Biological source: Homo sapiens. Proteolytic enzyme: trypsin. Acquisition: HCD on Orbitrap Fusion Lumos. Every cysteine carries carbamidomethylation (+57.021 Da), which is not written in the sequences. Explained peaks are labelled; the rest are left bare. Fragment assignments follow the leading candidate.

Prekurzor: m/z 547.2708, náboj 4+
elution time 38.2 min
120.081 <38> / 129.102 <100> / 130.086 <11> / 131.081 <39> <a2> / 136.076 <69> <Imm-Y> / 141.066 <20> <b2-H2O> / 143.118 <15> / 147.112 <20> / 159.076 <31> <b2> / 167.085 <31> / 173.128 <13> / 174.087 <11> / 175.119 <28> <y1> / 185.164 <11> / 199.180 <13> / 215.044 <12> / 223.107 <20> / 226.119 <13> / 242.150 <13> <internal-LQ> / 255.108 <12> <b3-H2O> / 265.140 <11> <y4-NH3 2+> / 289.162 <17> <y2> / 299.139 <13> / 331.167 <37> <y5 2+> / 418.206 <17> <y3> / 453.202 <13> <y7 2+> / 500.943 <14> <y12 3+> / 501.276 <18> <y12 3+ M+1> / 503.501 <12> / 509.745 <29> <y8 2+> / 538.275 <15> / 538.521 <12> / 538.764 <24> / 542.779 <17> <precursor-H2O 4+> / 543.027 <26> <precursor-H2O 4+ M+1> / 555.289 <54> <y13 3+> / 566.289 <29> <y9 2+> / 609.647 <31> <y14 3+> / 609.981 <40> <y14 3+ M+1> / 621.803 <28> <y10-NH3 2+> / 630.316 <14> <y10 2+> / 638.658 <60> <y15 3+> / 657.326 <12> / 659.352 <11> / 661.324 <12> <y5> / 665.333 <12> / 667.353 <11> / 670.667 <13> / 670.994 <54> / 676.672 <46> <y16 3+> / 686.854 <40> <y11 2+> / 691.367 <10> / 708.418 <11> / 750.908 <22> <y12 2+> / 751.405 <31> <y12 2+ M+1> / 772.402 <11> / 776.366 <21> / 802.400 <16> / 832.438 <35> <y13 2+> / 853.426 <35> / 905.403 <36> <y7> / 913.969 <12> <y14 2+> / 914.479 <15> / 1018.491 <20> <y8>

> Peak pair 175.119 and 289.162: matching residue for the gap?
Gap 114.043: asparagine (N), residue mass 114.043.

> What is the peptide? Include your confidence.
GTNSYYKLQLLEDDKENR, probability 0.99